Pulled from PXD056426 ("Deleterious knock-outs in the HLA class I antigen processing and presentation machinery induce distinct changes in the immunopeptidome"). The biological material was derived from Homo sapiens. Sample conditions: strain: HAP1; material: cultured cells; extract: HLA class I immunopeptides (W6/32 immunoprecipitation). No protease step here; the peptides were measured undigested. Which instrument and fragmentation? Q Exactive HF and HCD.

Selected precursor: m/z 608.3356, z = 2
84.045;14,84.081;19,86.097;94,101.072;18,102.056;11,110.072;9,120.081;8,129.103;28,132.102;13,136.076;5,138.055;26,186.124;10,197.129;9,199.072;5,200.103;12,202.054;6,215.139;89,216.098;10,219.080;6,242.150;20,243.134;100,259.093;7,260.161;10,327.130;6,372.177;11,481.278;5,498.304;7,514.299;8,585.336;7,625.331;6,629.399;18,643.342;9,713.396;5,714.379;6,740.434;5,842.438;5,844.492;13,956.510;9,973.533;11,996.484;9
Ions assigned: 132.102 (y(1)); 260.161 (y(2)); 629.399 (y(6)); 844.492 (y(8)); 973.533 (y(9)); 243.134 (b(2)); 372.177 (b(3)); 956.510 (b(9)); 242.150 (y(2)-H2O); 740.434 (y(7)-NH3); 215.139 (a(2)); 186.124 (internal GK); 200.103 (internal AQ); 216.098 (internal SQ); 259.093 (internal EE); 84.045 (imm E-H2O); 84.081 (imm K-NH3); 86.097 (imm L/I); 101.072 (imm Q); 102.056 (imm E)
Assignment: LEESQGKIAQL
Est. probability: 99%
Other candidates: none close
Modified residues: none
Molecular formula: C52H90N14O19
Explained intensity: 74%
Backbone bonds with an ion: 5 of 10
Taxon: Homo sapiens
Neutral mass: 1214.657 Da
Order not fixed by the main ion series: L1-E2, S4-Q5, G6-A9